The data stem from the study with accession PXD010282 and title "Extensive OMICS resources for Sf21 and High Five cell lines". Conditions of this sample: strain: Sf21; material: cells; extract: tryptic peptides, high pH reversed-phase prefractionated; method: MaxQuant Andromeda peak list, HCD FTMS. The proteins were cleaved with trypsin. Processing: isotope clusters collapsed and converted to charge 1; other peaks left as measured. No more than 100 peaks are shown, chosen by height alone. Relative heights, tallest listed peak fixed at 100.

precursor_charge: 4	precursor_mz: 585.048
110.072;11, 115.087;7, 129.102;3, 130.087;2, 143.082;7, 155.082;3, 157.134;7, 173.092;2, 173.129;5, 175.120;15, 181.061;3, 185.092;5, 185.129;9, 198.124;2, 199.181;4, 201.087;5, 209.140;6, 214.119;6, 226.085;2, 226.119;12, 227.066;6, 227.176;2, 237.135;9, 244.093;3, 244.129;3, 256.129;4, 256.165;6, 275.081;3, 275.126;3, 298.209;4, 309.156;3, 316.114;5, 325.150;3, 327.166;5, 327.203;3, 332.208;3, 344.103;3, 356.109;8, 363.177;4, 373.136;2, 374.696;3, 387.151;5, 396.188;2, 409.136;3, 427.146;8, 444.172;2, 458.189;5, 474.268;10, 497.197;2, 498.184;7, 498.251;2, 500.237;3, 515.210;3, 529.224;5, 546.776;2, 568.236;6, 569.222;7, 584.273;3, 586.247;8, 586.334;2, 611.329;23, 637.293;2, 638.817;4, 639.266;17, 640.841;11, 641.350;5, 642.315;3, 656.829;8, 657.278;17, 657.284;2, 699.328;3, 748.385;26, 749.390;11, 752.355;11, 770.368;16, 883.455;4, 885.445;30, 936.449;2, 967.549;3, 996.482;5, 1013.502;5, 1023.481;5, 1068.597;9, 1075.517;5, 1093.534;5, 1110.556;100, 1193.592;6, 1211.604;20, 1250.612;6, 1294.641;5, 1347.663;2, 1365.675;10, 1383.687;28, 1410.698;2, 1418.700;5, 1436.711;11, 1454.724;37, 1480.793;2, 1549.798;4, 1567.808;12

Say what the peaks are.
y1: 175.120
y4: 474.268
y5: 611.329
y6: 748.385
y6++: 374.696
y7: 885.445
y8: 1013.502
y9: 1110.556
y10: 1211.604
y11++: 656.829
y12: 1383.687
y13: 1454.724
y14: 1567.808
b2: 244.093
b3: 373.136
b4: 444.172
b5: 515.210
b7: 657.284
b8: 770.368
b9: 883.455
y8-NH3: 996.482
y8-H2O++: 498.251
y9-NH3: 1093.534
y9-H2O++: 546.776
y10-H2O: 1193.592
y11-H2O: 1294.641
y12-H2O: 1365.675
y13-H2O: 1436.711
y14-H2O: 1549.798
b2-H2O: 226.085
b2-NH3: 227.066
b3-NH3: 356.109
b4-NH3: 427.146
b5-H2O: 497.197
b5-NH3: 498.184
b6-H2O: 568.236
b6-NH3: 569.222
b8-H2O: 752.355
int(AA-CO): 115.087
int(AA): 143.082
int(AT-H2O): 155.082
int(AL-CO): 157.134
int(AT): 173.092
int(AL): 185.129
int(PQ-CO): 198.124
int(LL-CO): 199.181
int(EA): 201.087
int(HV-CO): 209.140
int(AAA): 214.119
int(PQ): 226.119
int(LL): 227.176
int(HV): 237.135
int(AAT): 244.129
int(AAL): 256.165
int(HH): 275.126
int(TPQ-H2O): 309.156
int(DEA): 316.114
int(TPQ): 327.166
int(AAAL): 327.203
int(PQH): 363.177
int(DEAA): 387.151
int(PQHH): 500.237
int(PQHHH): 637.293
imm(H): 110.072
y6 isotope: 749.390

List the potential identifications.
- QDEAAAALLAATTPQHHHVAER (almost certain)